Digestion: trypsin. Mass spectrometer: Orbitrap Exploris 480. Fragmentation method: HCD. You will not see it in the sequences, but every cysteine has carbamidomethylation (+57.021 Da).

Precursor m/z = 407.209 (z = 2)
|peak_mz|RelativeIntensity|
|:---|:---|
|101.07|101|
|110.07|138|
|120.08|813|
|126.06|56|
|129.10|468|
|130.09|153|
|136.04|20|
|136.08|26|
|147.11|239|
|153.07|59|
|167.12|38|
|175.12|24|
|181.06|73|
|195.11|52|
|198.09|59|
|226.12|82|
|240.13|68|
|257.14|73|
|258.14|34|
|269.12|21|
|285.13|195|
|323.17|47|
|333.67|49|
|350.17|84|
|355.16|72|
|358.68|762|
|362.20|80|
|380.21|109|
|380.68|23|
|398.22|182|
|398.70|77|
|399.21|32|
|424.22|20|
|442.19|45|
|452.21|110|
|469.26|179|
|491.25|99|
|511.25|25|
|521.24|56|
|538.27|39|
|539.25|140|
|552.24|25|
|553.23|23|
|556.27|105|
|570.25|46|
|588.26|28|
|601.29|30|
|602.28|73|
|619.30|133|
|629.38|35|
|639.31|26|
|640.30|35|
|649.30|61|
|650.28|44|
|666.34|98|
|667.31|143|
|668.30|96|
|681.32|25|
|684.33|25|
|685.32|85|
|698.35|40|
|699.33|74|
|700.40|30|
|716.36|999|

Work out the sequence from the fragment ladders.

The precursor ion at m/z 407.209 carries charge 2+, so its neutral mass is 812.403 Da.

y fragments, read from the C-terminus, starting with one water and one proton (19.018):
y1 147.11: +128.09 = K
y3 362.20: +215.09 = a gap, perhaps N + T, or Q + S
y4 491.25: +129.05 = E
y5 619.30: +128.05 = Q
y6 716.36: +97.06 = P
Final y -> MH+: 97.05 = P

From the N-terminus, the b series, with one proton (1.007) as its origin:
b2 195.11: +194.10 = maybe P + P
b3 323.17: +128.06 = Q
b4 452.21: +129.04 = E
b5 539.25: +87.04 = S
b6 667.31: +128.06 = Q
Gap from the last b ion to MH+ - H2O: 128.09 = K

The peptide in the match is PPQESQK, at 812.403 Da by calculation.

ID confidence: 0.99
What each peak is: immonium Q at 101.07, y1-H2O at 129.10, y1-NH3 at 130.09, y1 at 147.11, a2 at 167.12, b2 at 195.11, int PQ at 226.12, y2-NH3 at 258.14, b3 at 323.17, y6-NH3(2+) at 350.17, int PQE at 355.16, y6(2+) at 358.68, y3 at 362.20, precursor-NH3(2+) at 398.70, a4 at 424.22, int PQES at 442.19, b4 at 452.21, y4 at 491.25, a5 at 511.25, b5-H2O at 521.24, b5 at 539.25, int PQESQ at 570.25, y5-H2O at 601.29, y5-NH3 at 602.28, y5 at 619.30, a6 at 639.31, b6-H2O at 649.30, b6-NH3 at 650.28, b6 at 667.31, y6-H2O at 698.35, y6-NH3 at 699.33, y6 at 716.36